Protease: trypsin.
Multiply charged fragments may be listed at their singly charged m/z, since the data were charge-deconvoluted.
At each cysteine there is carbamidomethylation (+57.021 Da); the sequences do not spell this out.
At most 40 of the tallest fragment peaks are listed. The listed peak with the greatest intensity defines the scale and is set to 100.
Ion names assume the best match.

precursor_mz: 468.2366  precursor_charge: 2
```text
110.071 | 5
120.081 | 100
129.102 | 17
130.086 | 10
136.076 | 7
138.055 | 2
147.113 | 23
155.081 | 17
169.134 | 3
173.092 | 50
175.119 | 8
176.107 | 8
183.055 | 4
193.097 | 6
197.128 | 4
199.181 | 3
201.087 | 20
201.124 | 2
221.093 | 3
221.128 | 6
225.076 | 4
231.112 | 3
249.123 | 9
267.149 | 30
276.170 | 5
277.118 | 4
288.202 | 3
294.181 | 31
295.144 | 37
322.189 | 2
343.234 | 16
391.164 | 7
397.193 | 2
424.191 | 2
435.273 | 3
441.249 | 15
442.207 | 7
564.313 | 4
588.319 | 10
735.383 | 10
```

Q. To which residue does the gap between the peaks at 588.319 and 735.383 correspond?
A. The peaks are 147.064 apart, matching phenylalanine (F) with residue mass 147.068.

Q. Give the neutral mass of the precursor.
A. The m/z less the proton mass (1.00728), all multiplied by 2, is 934.459 Da.

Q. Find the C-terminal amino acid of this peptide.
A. K, lysine.

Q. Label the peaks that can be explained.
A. imm F = 120.081, y1-H2O+ = 129.102, y1-NH3+ = 130.086, y1+ = 147.113, a2+ = 173.092, b2+ = 201.087, EF-CO internal = 249.123, FF-CO internal = 267.149, y2-H2O+ = 276.170, EF internal = 277.118, y2+ = 294.181, FF internal = 295.144, y3+ = 441.249, y4+ = 588.319, y5+ = 735.383

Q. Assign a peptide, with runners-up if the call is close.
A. AEFFFFK - very strong

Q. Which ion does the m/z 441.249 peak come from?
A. The peak at m/z 441.249 comes from y3+, that is, the last 3 residues (FFK), charge 1+.